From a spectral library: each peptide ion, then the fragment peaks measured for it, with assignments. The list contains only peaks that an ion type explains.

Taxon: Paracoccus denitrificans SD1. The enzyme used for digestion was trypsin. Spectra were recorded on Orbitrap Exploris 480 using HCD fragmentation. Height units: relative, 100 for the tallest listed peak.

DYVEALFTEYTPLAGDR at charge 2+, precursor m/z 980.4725
136.076 10 Y immonium
175.119 23 y1
185.129 2 internal AL
199.108 4 internal TP
201.087 4 internal EA
201.124 4 internal VE-CO
229.118 16 internal VE
235.144 5 internal YV-CO
251.102 26 a2
263.139 5 internal YV
279.097 47 b2
300.155 23 internal VEA
314.171 5 internal EAL
347.166 13 y3
360.155 6 b3-H2O
378.166 23 b3
392.182 6 internal YVE
418.205 11 y4
463.217 6 internal YVEA
489.198 8 b4-H2O
491.214 2 internal EYTP
507.209 20 b4
511.254 2 y9 2+
550.252 11 a5
560.235 4 b5-H2O
578.244 41 b5
611.317 4 y6-NH3
628.341 58 y6
663.332 5 a6
673.318 3 b6-H2O
682.846 2 y12-H2O 2+
691.330 21 b6
729.388 33 y7
838.397 7 b7
892.451 51 y8
921.438 4 b8-H2O
1003.484 3 y9-H2O
1021.494 39 y9
1104.522 4 y10-H2O
1122.543 83 y10
1251.598 10 y11-H2O
1269.612 100 y11
1364.678 4 y12-H2O
1382.697 42 y12
1453.730 21 y13
1564.769 4 y14-H2O
1582.774 15 y14
Confidence: secure, 99%

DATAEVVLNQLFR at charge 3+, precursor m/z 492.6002
102.055 5 E immonium
120.081 23 F immonium
145.097 16 internal AT-CO
158.093 4 y1-NH3
159.076 65 a2
173.092 24 internal AT
175.119 37 y1
187.072 34 b2
201.087 15 internal AE
201.123 4 internal EV-CO
228.133 8 internal LN
229.119 6 internal EV
243.109 7 internal NQ
270.107 9 b3-H2O
284.124 4 internal TAE-H2O
288.119 7 b3
300.155 17 internal AEV
302.134 23 internal TAE
305.161 7 y2-NH3
322.190 36 y2
341.145 19 b4-H2O
359.157 7 b4
401.203 14 internal TAEV
435.270 44 y3
470.188 8 b5-H2O
488.198 36 b5
546.301 5 y4-NH3
563.333 37 y4
569.256 29 b6-H2O
587.270 31 b6
660.345 26 y5-NH3
668.324 24 b7-H2O
677.372 100 y5
686.328 6 b7
773.422 23 y6-NH3
790.456 75 y6
889.521 24 y7
988.579 7 y8
1117.656 5 y9
Confidence: secure, 99%

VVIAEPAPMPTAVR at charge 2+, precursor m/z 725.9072
102.056 1 E immonium
141.102 2 internal PA-CO
157.133 3 internal IA-CO
169.097 3 internal PA
171.149 13 a2
175.119 4 y1
185.128 10 internal IA
185.164 2 internal VI-CO
199.144 27 b2
201.087 4 internal AE
213.159 2 internal VI
284.197 4 internal VIA
298.139 1 internal AEP
312.228 15 b3
314.171 10 internal IAE
355.270 3 a4
383.265 11 b4
386.212 6 y7 2+
413.239 10 internal VIAE
470.257 5 y9 2+
484.313 3 a5
512.308 3 b5
526.298 1 y5-NH3
543.325 6 y5
771.417 17 y7
842.456 4 y8
922.479 1 y9-NH3
939.508 100 y9
1050.536 1 y10-H2O
1068.552 12 y10
1139.588 16 y11
1252.666 5 y12
Confidence: secure, 99%